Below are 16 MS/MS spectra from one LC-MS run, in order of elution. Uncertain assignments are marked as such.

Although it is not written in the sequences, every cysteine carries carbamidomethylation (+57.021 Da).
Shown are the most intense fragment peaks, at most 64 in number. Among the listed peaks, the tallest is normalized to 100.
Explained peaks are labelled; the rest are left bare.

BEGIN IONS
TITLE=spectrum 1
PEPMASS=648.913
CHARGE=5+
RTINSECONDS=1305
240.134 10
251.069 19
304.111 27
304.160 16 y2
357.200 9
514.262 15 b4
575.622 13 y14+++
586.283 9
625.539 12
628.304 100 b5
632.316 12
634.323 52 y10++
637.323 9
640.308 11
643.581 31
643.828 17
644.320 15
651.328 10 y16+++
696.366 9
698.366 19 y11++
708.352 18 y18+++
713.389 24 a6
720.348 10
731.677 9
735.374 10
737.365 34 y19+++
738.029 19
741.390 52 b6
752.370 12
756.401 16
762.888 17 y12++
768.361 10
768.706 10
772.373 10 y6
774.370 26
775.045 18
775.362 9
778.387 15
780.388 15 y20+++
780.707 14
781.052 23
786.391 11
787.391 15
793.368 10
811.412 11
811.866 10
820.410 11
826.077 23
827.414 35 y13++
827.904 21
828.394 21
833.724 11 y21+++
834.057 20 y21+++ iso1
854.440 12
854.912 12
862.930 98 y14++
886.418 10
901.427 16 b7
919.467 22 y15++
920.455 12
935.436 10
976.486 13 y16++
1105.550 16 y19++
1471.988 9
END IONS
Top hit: ERLDNICESGNNIAEEKPQNRPEIEER as its M+1 isotope
Estimated confidence: 0.98
Also possible: none in contention
Mods: only the fixed ones
Monoisotopic mass: 3238.5273 Da
Share of listed intensity explained: 51%
Cleavages seen: 15 of 26
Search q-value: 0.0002

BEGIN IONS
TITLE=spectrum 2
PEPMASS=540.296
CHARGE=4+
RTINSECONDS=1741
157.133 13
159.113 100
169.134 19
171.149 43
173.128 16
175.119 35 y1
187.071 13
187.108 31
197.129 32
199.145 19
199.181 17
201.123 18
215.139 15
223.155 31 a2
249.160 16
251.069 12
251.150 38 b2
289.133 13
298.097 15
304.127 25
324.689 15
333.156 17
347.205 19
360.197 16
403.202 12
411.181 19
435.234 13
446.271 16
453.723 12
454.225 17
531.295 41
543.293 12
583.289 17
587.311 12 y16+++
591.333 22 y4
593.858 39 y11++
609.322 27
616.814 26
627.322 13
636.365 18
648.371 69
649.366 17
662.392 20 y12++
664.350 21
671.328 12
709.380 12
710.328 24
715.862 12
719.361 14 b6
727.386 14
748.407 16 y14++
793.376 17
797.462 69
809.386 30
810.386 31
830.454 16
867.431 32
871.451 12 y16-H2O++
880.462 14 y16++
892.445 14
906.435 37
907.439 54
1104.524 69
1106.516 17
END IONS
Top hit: HLFTYGDHGGVIVAVPYRR as its M+1 isotope
Estimated confidence: 0.55
Also possible: none in contention

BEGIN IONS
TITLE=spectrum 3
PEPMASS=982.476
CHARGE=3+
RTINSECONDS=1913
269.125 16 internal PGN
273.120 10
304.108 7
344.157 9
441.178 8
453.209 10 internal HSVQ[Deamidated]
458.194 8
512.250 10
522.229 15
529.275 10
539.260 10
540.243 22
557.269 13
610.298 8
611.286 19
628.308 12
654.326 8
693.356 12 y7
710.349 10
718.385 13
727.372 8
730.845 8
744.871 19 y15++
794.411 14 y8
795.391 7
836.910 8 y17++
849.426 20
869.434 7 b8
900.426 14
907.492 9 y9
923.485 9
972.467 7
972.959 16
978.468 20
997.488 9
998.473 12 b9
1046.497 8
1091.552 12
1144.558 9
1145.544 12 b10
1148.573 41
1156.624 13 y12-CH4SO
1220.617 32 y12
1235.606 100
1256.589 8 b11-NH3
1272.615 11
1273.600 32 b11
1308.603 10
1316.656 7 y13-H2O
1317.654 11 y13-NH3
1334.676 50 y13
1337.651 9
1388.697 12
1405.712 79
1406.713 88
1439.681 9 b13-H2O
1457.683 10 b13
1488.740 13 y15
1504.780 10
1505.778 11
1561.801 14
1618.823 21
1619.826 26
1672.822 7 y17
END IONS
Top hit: FLNNGHSVQ[Deamidated]FQPSPGNPSELTGGM[Oxidation]LTAK
Estimated confidence: 0.40
Also possible: FLNNGHSVQFQ[Deamidated]PSPGNPSELTGGM[Oxidation]LTAK (0.20); FLNN[Deamidated]GHSVQFQPSPGNPSELTGGM[Oxidation]LTAK (0.20)
Localization is not certain.

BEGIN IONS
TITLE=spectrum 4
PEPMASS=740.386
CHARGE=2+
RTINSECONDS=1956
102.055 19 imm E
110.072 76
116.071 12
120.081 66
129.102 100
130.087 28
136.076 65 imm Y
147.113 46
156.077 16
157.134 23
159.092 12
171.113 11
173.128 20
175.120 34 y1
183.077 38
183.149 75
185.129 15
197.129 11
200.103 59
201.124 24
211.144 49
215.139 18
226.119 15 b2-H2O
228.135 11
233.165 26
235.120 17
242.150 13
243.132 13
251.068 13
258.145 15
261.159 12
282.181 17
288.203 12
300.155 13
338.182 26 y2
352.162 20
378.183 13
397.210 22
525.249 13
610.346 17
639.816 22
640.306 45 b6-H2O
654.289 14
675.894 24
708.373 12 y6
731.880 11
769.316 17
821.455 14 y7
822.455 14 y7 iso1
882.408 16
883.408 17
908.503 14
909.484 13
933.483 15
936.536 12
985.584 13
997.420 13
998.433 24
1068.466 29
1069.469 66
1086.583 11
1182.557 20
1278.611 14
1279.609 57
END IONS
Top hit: KDDGELLALADYR as its M+1 isotope
Estimated confidence: 0.45
Also possible: none in contention

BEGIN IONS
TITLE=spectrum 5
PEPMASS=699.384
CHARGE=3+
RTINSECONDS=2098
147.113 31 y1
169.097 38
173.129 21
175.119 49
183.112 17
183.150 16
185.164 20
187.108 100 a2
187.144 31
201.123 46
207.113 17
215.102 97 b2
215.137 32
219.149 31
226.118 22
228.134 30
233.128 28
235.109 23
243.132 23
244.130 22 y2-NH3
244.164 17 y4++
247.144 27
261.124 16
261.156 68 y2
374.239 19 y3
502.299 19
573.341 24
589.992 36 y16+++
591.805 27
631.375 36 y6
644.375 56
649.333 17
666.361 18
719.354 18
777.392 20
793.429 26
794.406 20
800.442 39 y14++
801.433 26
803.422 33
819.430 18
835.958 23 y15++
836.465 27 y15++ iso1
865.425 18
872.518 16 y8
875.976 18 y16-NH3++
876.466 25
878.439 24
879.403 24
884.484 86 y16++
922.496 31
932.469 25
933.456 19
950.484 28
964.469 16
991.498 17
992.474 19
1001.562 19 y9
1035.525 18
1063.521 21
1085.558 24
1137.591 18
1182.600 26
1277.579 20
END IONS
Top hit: DVLPALENNKEQISGLINK as its M+1 isotope
Estimated confidence: 0.99
Also possible: none in contention
Mods: none
Monoisotopic mass: 2094.1321 Da
Share of listed intensity explained: 36%
Cleavages seen: 11 of 18
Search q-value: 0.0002

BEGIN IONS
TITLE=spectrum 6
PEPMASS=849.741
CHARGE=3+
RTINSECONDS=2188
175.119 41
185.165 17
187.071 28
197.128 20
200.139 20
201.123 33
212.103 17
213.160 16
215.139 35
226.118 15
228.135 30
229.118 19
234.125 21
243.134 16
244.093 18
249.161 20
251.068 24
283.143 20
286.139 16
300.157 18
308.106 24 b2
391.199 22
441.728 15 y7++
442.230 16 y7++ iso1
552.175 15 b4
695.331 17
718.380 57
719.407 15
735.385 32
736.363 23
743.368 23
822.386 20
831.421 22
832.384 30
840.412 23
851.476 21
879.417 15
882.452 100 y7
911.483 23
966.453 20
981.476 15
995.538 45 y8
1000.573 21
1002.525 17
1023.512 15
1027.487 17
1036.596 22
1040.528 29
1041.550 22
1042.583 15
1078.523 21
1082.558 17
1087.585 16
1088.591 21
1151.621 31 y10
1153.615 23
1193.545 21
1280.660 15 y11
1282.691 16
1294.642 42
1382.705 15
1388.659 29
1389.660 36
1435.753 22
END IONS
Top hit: FCEDIVTQGNTEGVLPCLVEHK as its M+2 isotope
Estimated confidence: 0.85
Also possible: none in contention
Mods: only the fixed ones
Monoisotopic mass: 2544.1989 Da
Share of listed intensity explained: 17%
Cleavages seen: 6 of 21
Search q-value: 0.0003

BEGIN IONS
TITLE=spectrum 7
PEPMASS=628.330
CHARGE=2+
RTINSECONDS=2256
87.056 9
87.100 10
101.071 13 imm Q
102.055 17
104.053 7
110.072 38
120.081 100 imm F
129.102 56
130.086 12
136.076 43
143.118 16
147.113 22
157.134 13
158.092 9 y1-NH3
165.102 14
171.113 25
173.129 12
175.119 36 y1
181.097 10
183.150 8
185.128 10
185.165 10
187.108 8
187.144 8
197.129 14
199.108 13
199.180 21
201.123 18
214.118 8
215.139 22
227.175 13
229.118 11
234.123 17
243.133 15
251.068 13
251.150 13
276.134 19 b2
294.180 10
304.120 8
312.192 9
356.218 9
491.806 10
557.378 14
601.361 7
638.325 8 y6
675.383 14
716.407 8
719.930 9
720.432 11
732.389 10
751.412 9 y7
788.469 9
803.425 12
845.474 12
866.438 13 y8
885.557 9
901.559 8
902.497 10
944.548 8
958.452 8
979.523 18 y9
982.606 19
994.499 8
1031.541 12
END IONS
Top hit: FQIDLTGTGFR as its M+1 isotope
Estimated confidence: 0.85
Also possible: none in contention
Mods: none
Monoisotopic mass: 1253.6404 Da
Share of listed intensity explained: 23%
Cleavages seen: 5 of 10
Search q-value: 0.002

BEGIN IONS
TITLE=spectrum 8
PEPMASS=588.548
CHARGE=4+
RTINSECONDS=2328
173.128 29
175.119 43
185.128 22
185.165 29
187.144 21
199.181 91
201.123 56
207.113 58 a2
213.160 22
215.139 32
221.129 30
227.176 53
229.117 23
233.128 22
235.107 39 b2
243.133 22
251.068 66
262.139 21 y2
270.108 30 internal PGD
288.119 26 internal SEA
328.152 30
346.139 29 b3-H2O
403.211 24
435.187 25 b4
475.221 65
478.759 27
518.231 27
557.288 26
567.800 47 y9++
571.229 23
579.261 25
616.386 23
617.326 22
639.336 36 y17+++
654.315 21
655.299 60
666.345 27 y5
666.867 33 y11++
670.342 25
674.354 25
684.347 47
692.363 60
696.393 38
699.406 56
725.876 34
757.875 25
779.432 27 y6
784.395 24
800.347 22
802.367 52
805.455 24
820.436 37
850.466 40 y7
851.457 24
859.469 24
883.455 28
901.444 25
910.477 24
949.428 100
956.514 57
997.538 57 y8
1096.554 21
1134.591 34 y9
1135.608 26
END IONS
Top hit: FSEAPGDSNIVVHFAIEFKDK as its M+1 isotope
Estimated confidence: 0.95
Also possible: FSEAPGDSN[Deamidated]IVVHFAIEFKDK (0.05)
The extra dalton could be deamidation or an isotope peak.
Mods: none
Monoisotopic mass: 2349.1641 Da
Share of listed intensity explained: 23%
Cleavages seen: 9 of 20
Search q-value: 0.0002

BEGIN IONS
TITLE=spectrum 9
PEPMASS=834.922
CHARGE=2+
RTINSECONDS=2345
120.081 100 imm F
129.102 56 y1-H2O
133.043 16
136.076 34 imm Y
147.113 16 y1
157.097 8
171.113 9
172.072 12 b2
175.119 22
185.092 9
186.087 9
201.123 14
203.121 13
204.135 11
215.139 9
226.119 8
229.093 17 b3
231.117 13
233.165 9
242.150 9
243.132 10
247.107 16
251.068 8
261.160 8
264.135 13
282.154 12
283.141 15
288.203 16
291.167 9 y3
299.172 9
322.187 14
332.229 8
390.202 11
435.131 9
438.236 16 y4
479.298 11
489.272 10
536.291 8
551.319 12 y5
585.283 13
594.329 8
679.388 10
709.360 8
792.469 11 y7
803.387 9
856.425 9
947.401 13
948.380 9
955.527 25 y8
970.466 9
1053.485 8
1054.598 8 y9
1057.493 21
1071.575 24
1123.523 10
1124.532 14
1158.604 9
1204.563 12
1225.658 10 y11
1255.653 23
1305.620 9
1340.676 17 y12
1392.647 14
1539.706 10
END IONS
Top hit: GNGVDGNVYIQLFGSK as its M+1 isotope
Estimated confidence: 0.99
Also possible: none in contention
Mods: none
Monoisotopic mass: 1666.8315 Da
Share of listed intensity explained: 37%
Cleavages seen: 11 of 15
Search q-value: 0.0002

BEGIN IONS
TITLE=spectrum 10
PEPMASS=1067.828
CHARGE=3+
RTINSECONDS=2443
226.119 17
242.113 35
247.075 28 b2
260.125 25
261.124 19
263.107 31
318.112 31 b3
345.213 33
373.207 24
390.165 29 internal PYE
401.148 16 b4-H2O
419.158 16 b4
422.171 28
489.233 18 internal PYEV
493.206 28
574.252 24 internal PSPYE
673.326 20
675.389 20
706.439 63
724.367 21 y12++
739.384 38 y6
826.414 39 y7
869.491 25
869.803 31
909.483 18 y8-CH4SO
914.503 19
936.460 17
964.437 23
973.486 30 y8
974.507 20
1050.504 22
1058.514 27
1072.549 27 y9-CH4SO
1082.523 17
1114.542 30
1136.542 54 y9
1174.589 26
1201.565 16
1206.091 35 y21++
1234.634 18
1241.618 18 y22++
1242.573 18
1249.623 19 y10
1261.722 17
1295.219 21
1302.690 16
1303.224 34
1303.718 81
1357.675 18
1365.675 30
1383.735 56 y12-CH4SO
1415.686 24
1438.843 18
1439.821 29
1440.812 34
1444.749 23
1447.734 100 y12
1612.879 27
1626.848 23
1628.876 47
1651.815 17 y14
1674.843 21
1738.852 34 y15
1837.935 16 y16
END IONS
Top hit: MDATANDAPSPYEVSGFPTIYFSPM[Oxidation]YGKK as its M+1 isotope
Estimated confidence: 0.90
Also possible: none in contention
Mods: oxidation on M25
Monoisotopic mass: 3199.4518 Da
Share of listed intensity explained: 38%
Cleavages seen: 14 of 28
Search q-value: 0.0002

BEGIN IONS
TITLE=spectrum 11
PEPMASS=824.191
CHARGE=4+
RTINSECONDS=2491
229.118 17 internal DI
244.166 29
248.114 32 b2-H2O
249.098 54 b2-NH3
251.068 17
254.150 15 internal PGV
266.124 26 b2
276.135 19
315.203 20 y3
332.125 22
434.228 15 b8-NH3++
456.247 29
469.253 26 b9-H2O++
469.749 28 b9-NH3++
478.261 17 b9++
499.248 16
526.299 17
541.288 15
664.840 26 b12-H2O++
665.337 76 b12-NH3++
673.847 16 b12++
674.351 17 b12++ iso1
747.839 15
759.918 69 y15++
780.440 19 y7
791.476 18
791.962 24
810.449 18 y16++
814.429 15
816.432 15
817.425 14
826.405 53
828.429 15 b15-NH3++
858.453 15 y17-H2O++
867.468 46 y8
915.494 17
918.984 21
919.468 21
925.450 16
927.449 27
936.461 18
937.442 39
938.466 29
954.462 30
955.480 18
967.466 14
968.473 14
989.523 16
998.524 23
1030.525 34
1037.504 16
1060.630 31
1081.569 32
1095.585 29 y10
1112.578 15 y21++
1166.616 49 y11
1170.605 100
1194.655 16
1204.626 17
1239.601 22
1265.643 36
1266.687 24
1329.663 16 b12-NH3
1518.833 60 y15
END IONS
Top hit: QHPAISHLALYDIVNTPGVVADISHINTPAK as its M+2 isotope
Estimated confidence: 0.75
Also possible: QHPAISHLALYDIVN[Deamidated]TPGVVADISHINTPAK as its M+1 isotope (0.15)
The extra dalton could be deamidation or an isotope peak.

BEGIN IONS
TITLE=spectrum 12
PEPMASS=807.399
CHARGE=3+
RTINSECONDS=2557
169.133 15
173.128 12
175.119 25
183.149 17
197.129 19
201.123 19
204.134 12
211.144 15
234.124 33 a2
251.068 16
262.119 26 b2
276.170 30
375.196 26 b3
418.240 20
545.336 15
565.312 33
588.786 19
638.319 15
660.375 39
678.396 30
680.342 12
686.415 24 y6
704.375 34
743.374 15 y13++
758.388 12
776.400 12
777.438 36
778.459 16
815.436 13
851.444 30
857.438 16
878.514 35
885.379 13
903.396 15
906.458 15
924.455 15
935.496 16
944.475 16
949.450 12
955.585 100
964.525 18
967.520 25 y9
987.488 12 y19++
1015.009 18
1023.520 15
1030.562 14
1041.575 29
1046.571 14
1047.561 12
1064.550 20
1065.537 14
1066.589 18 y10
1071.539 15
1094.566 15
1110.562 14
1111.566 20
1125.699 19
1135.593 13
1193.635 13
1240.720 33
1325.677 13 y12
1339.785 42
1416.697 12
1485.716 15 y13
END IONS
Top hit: NFLAGGFGGICCVVSGHPLDTIK as its M+1 isotope
Estimated confidence: 0.90
Also possible: none in contention
Mods: only the fixed ones
Monoisotopic mass: 2418.1824 Da
Share of listed intensity explained: 16%
Cleavages seen: 8 of 22
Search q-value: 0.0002
From protein: Mitochondrial carnitine/acylcarnitine carrier protein (pdam_00005061, A0A3M6T6L6)

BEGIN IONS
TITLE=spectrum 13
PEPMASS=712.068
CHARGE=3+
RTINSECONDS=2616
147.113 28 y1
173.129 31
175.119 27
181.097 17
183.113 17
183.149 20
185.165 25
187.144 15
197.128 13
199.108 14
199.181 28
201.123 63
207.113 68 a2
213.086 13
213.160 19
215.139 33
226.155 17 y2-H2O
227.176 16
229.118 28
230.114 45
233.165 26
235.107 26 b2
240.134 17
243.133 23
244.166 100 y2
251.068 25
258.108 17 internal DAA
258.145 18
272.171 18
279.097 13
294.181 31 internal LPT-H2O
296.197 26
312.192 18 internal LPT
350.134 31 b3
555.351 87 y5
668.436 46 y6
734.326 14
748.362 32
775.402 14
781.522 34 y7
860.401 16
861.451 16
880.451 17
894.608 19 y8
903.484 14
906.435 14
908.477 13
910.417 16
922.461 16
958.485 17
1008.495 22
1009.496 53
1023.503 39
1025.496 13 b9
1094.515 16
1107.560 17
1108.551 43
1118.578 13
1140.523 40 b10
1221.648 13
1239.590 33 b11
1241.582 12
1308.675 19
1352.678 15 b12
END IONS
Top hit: AYDAALEKYDVLILPTIPK as its M+1 isotope
Estimated confidence: 0.99
Also possible: none in contention
Mods: none
Monoisotopic mass: 2132.1769 Da
Share of listed intensity explained: 37%
Cleavages seen: 10 of 18
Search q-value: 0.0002

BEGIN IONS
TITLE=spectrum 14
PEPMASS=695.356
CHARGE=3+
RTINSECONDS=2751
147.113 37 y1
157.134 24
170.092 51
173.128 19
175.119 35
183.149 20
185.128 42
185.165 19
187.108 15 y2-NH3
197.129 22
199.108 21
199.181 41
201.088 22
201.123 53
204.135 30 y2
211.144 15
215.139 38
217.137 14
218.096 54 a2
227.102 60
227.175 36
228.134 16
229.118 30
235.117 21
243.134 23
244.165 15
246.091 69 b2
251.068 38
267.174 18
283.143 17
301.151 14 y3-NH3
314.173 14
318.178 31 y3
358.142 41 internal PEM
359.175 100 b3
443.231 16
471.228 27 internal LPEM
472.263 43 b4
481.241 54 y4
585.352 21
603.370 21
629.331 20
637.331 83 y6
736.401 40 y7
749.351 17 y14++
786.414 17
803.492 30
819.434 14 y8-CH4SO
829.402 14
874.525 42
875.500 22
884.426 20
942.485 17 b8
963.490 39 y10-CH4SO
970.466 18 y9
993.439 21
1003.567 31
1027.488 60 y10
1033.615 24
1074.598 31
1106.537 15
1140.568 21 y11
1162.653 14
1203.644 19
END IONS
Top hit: NMIILPEMIGSM[Oxidation]VGVYNGK as its M+2 isotope
Estimated confidence: 0.99
Also possible: none in contention
Mods: oxidation on M12
Monoisotopic mass: 2081.0359 Da
Share of listed intensity explained: 43%
Cleavages seen: 13 of 18
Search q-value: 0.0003

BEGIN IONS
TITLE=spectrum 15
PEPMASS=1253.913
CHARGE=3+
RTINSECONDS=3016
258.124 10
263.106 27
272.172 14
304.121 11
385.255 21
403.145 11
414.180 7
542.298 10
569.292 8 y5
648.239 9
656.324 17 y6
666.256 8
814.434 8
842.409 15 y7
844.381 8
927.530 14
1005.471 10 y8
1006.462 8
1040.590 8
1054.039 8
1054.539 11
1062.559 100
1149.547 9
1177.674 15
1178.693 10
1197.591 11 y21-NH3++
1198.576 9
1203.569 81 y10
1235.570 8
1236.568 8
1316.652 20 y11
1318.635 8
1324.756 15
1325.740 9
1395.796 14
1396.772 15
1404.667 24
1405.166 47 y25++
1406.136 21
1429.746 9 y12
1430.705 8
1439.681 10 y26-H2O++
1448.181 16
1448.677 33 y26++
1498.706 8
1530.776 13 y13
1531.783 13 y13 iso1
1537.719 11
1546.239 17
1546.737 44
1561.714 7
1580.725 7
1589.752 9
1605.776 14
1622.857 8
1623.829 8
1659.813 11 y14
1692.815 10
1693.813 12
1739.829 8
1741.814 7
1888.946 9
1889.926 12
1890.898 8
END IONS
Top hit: VWSSMSSVSPEN[Deamidated]GDTGLDHLETLLPTYWSTSFSK
Estimated confidence: 0.65
Also possible: none in contention

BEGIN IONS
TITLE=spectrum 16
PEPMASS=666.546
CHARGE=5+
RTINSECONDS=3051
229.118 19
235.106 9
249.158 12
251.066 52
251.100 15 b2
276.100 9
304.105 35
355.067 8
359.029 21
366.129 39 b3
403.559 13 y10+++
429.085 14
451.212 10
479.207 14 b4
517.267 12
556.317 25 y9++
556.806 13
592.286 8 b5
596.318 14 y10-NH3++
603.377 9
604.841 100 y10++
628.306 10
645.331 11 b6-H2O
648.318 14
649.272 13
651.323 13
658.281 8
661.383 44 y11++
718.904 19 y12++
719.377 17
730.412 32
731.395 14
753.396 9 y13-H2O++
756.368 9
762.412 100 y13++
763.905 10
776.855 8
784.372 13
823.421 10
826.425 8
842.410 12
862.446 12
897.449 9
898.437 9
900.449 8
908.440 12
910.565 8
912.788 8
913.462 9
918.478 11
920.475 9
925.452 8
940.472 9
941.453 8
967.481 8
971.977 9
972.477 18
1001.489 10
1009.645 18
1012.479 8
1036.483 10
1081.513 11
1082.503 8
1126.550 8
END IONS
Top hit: SYDILANAGAHYVIDSISDLPPVIEDINRR as its M+2 isotope
Estimated confidence: 0.80
Also possible: SYDILAN[Deamidated]AGAHYVIDSISDLPPVIEDINRR as its M+1 isotope (0.10)
The extra dalton could be deamidation or an isotope peak.

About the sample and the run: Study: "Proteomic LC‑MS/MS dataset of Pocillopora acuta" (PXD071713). The sample derives from Pocillopora acuta. Recorded for this sample: material: whole larvae (pool of 10); time: planula larva. enzyme=trypsin. Fragmentation: HCD; instrument: Q Exactive HF.